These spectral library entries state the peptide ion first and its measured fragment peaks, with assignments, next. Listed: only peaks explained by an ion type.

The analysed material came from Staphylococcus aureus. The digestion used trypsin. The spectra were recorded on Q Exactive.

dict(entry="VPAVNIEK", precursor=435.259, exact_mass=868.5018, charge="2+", data={129.10: (0.029, "y1-H2O"), 130.09: (0.020, "y1-NH3"), 141.10: (0.056, "internal PA-CO"), 147.11: (0.035, "y1"), 169.10: (0.060, "internal PA"), 169.13: (0.033, "a2"), 197.13: (0.022, "b2"), 214.12: (0.011, "internal VN"), 258.14: (0.024, "y2-H2O"), 268.16: (0.030, "b3"), 276.15: (0.018, "y2"), 285.15: (0.046, "internal AVN"), 382.21: (0.054, "internal PAVN"), 389.24: (0.025, "y3"), 398.24: (0.019, "internal AVNI"), 456.24: (0.012, "internal VNIE"), 495.29: (0.051, "internal PAVNI"), 503.28: (0.070, "y4"), 602.35: (0.173, "y5"), 624.33: (0.028, "internal PAVNIE"), 673.39: (0.360, "y6"), 770.44: (1.000, "y7")})
Confidence: 99%

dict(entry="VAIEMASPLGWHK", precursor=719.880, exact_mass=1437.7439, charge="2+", data={129.10: (0.061, "y1-H2O"), 143.12: (0.158, "a2"), 147.11: (0.077, "y1"), 157.13: (0.080, "internal AI-CO"), 171.11: (0.430, "b2"), 185.13: (0.114, "internal AI"), 215.14: (0.096, "internal IE-CO"), 243.13: (0.359, "internal IE"), 261.09: (0.048, "internal EM"), 266.16: (0.127, "y2-H2O"), 268.17: (0.091, "internal PLG"), 284.17: (0.372, "y2"), 284.20: (0.282, "b3"), 314.17: (0.145, "internal AIE"), 324.14: (0.045, "internal WH"), 332.13: (0.045, "internal EMA"), 374.17: (0.097, "internal IEM"), 385.24: (0.076, "a4"), 413.24: (0.220, "b4"), 445.21: (0.106, "internal AIEM"), 470.25: (0.126, "y3"), 527.27: (0.230, "y4"), 591.30: (0.115, "internal PLGWH"), 615.31: (0.050, "b6"), 640.35: (0.058, "y5"), 737.41: (0.890, "y6"), 806.43: (0.143, "y7-H2O"), 824.44: (0.785, "y7"), 877.47: (0.131, "y8-H2O"), 895.48: (0.946, "y8"), 1008.51: (0.078, "y9-H2O"), 1026.52: (1.000, "y9"), 1137.55: (0.311, "y10-H2O"), 1155.56: (0.950, "y10"), 1268.65: (0.174, "y11"), 1339.68: (0.064, "y12")})
Confidence: 99%

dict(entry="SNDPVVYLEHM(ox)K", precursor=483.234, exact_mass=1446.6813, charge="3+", data={129.10: (0.073, "y1-H2O"), 136.08: (0.251, "Imm-Y"), 169.13: (0.413, "internal PV-CO"), 171.15: (0.113, "internal VV-CO"), 174.09: (0.061, "a2"), 185.06: (0.201, "b2-NH3"), 185.09: (0.100, "internal DP-CO"), 197.13: (0.350, "internal PV"), 199.14: (0.048, "internal VV"), 202.08: (0.430, "b2"), 213.09: (0.142, "internal DP"), 230.08: (0.071, "internal ND"), 267.11: (0.050, "internal EH"), 294.15: (0.189, "y2"), 296.20: (0.132, "internal PVV"), 300.08: (0.210, "b3-NH3"), 312.15: (0.338, "internal DPV"), 317.11: (0.240, "b3"), 367.21: (0.148, "y3-CH4SO"), 397.13: (0.106, "b4-NH3"), 411.22: (0.111, "internal DPVV"), 431.21: (0.262, "y3"), 496.20: (0.078, "b5-NH3"), 496.25: (0.102, "y4-CH4SO"), 513.23: (0.059, "b5"), 542.24: (0.127, "y4-H2O"), 560.25: (0.241, "y4"), 609.33: (0.192, "y5-CH4SO"), 612.30: (0.057, "b6"), 673.33: (0.407, "y5"), 772.40: (0.562, "y6-CH4SO"), 818.38: (0.065, "y6-H2O"), 836.39: (1.000, "y6"), 871.46: (0.424, "y7-CH4SO"), 917.45: (0.053, "y7-H2O"), 935.46: (0.852, "y7"), 970.53: (0.075, "y8-CH4SO"), 1034.53: (0.243, "y8"), 1067.59: (0.101, "y9-CH4SO"), 1131.58: (0.484, "y9"), 1246.61: (0.141, "y10")})
Confidence: 99%